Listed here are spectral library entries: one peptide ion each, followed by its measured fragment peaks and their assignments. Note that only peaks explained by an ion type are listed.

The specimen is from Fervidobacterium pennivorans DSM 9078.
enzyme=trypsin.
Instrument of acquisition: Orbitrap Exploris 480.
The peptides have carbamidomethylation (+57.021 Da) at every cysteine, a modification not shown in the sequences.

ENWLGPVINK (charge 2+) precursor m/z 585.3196
(129.102,273) y1-H2O+, (130.086,82) y1-NH3+, (147.112,167) y1+, (155.082,81) int(GP), (159.091,935) immonium W,
(169.134,103) int(PV-CO), (197.128,104) int(PV), (216.098,75) a2+, (226.082,307) b2-H2O+, (227.065,54) b2-NH3+,
(228.134,39) int(IN), (243.143,50) y2-H2O+, (244.093,542) b2+, (244.128,78) y2-NH3+, (254.149,225) int(GPV),
(261.155,458) y2+, (272.175,93) int(WL-CO), (300.171,37) int(WL), (310.213,34) int(PVI), (367.233,134) int(LGPV),
(374.239,308) y3+, (412.161,211) b3-H2O+, (430.170,175) b3+, (455.261,36) y8-NH3++, (570.360,211) y5+,
(610.357,62) y6-NH3+, (627.381,999) y6+, (740.466,392) y7+, (926.542,180) y8+
Estimated confidence: very strong